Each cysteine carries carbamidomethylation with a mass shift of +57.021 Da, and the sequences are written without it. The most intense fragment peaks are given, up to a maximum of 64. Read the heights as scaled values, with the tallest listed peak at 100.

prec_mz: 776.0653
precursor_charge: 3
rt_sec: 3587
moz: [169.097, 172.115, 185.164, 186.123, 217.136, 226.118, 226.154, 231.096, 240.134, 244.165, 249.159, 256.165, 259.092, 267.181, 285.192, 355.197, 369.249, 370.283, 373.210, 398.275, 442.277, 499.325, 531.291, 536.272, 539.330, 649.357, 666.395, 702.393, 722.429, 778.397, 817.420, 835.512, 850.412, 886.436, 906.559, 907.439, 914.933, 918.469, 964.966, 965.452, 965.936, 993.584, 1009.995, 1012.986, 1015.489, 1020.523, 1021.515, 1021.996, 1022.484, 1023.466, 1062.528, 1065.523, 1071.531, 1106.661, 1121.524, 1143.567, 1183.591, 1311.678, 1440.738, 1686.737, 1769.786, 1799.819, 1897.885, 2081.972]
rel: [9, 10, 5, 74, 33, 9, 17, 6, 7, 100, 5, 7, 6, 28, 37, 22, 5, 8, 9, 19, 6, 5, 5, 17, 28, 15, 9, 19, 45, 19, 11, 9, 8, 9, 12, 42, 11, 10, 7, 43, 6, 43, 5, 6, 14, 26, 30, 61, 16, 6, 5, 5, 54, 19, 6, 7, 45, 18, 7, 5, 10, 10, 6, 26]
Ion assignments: y2 (244.165), y3 (373.210), y4 (536.272), y5 (649.357), y6 (778.397), y7 (907.439), y8 (1020.523), y9 (1183.591), y10 (1311.678), y11 (1440.738), y15^2 (964.966), y16^2 (1021.515), b2 (186.123), b3 (285.192), b4 (398.275), b5 (499.325), b8 (886.436), b9 (1015.489), b10 (1143.567), y2-18 (226.154), y3-18 (355.197), y16-17^2 (1012.986), y17-17^2 (1062.528), b2-17 (169.097), b3-18 (267.181), a4 (370.283), TE internal (231.096), EE internal (259.092)
Match: GKVLTEEEEKYLEELYEPK (confidence 99%)
Modified residues: none | Precursor error: +4.9 ppm | Cleavages seen: 14 of 18 | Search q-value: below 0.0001 | Protein match: NADP-dependent oxidoreductase domain-containing protein (SMACR_07934, A0A8S8ZDH5) | Position in protein: 335-353 | Organism: Sordaria macrospora | Order not fixed by the main ion series: G1-K2, P18-K19
Probable second peptide in the scan: MIPSKPM[Oxidation]CVEAFTDYPPLGR [z=3] - y4 (442.277), y5 (539.330), y6 (702.393), y7 (817.420), y8 (918.469)

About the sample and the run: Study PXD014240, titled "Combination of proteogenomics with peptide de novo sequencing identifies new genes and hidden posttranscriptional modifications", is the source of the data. Biological source: Sordaria macrospora. Conditions of this sample: strain: R19027 (wild type); genotype: wild type; genome: PRJNA391581; material: mycelium; time: 7 days; medium: BMM liquid medium; method: trypsin digestion, pH 8. Cleavage enzyme: trypsin.